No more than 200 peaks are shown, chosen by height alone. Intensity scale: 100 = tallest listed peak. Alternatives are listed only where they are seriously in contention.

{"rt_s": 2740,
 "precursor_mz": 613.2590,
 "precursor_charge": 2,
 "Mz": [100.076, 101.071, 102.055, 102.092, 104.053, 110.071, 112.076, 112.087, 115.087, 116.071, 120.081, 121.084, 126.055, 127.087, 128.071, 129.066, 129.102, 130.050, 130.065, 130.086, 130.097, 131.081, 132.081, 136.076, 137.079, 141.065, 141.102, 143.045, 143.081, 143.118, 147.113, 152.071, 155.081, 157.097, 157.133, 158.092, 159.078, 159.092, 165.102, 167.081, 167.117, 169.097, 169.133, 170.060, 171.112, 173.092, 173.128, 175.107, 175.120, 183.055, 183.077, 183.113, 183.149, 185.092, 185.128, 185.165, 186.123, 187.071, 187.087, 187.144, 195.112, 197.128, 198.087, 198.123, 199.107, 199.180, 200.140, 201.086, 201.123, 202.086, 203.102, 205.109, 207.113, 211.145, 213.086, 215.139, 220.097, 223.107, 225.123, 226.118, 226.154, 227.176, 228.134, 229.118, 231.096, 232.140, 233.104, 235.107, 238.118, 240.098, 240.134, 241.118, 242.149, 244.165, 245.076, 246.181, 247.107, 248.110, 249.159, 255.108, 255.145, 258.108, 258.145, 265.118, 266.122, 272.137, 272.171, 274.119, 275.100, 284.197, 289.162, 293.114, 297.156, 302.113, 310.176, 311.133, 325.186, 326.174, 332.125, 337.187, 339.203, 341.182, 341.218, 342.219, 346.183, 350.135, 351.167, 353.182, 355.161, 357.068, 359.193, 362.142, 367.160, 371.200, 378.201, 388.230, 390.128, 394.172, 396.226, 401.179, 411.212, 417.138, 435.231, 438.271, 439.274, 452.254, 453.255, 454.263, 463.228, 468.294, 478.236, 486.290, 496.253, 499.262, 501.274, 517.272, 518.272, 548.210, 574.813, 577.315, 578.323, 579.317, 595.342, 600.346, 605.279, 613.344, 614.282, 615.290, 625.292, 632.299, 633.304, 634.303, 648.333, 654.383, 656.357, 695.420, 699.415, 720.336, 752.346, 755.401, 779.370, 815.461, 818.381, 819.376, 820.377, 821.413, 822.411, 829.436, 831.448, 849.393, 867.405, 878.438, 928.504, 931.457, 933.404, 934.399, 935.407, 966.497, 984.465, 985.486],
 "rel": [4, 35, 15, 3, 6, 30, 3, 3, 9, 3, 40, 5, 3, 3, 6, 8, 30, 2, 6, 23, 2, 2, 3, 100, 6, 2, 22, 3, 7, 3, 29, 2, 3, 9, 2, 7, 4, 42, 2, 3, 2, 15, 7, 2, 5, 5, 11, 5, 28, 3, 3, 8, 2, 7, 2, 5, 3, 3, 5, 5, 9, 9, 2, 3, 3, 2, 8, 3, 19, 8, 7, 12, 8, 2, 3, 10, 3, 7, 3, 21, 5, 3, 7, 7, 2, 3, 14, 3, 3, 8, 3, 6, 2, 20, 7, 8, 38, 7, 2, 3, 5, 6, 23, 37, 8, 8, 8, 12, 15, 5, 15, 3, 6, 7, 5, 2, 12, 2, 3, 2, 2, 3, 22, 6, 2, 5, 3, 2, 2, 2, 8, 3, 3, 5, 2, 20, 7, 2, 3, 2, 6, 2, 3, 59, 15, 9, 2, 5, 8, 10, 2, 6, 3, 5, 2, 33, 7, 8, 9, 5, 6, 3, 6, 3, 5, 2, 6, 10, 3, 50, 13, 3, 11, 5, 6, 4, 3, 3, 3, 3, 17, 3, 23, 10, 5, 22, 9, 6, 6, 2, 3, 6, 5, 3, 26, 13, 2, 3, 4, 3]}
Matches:
#1 EYDWDEVNR (confidence 0.99)
Modified residues: none
Formula: C53H72N14O20
Mass error: -1.0 ppm
Share of listed intensity explained: 29%
Backbone bonds with an ion: 7 of 8
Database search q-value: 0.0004
Observed mass: 1224.503 Da
Order not fixed by the main ion series: E1-Y2
Annotated peaks:
175.120,y1
289.162,y2
388.230,y3
517.272,y4
632.299,y5
818.381,y6
933.404,y7
293.114,b2
158.092,y1-NH3
272.137,y2-NH3
371.200,y3-NH3
499.262,y4-H2O
401.179,y6-NH3^2
275.100,b2-H2O
390.128,b3-H2O
102.055,a1
265.118,a2
417.138,internal DWD
112.087,immonium R-NH3
136.076,immonium Y
159.092,immonium W
137.079,immonium Y 13C
266.122,a2 13C
518.272,y4 13C
633.304,y5 13C
634.303,y5 13C2
934.399,y7 13C
935.407,y7 13C2

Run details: Sample species: Drosophila melanogaster. Proteins were cut into peptides with trypsin. The instrument in this experiment was Q Exactive; ions were fragmented by HCD.